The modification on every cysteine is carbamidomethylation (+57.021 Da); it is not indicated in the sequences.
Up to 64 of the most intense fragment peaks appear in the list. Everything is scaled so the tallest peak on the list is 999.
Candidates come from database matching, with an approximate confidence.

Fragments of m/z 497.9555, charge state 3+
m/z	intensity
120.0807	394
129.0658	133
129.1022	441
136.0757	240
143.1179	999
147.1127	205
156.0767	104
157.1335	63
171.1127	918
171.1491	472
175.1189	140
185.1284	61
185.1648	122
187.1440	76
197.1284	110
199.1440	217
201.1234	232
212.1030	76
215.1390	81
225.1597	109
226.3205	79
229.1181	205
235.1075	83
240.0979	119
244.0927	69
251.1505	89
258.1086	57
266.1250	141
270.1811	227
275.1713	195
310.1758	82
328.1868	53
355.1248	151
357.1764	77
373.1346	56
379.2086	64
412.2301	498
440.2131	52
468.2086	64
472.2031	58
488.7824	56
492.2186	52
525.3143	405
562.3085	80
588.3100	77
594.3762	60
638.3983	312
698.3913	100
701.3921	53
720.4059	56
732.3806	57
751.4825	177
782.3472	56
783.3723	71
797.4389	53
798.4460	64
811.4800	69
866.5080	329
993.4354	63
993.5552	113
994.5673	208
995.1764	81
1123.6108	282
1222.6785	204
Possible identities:
- VAVVEQDLIIHQK [confident, 99%]
Molecular formula: C67H114N18O20
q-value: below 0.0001
Precursor neutral mass: 1490.845 Da
Peaks accounted for:
147.1127  y1
275.1713  y2
412.2301  y3
525.3143  y4
638.3983  y5
751.4825  y6
866.5080  y7
994.5673  y8
1123.6108  y9
562.3085  y9 2+
1222.6785  y10
171.1127  b2
270.1811  b3
129.1022  y1-H2O
488.7824  y8-H2O 2+
143.1179  a2
171.1491  internal VV-CO
199.1440  internal VV
201.1234  internal VE-CO
229.1181  internal VE
240.0979  internal EQ-H2O
244.0927  internal QD
251.1505  internal IH
258.1086  internal EQ
266.1250  internal HQ
310.1758  internal VVE-H2O
328.1868  internal VVE
355.1248  internal EQD-H2O
357.1764  internal VEQ
373.1346  internal EQD
379.2086  internal IHQ
472.2031  internal VEQD

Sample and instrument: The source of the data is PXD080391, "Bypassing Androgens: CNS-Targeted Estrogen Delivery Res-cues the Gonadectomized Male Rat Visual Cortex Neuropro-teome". Organism: Rattus norvegicus. The digest was prepared with trypsin. These spectra were measured on Orbitrap Exploris 480.